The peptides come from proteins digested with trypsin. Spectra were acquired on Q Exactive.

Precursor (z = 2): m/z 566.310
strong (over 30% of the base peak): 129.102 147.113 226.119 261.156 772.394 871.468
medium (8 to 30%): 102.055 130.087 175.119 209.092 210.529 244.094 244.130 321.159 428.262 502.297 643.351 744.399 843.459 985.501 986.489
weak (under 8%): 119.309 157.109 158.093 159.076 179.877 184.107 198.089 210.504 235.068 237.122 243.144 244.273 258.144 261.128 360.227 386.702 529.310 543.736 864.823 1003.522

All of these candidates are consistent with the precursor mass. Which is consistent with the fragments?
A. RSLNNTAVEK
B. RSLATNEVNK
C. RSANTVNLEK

B, peptide RSLATNEVNK.

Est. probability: 0.99
Ions assigned:
ion	m/z
b(7)	772.394
y(1)-H2O	129.102
y(2)	261.156
y(1)	147.113
b(8)	871.468
y(1)-NH3	130.087
b(6)	643.351
imm E	102.055
y(2)-NH3	244.130
int. NE	244.094
a(7)	744.399
b(9)	985.501
b(4)	428.262
y(3)	360.227
b(7)²⁺	386.702
b(5)	529.310
y(2)-H2O	243.144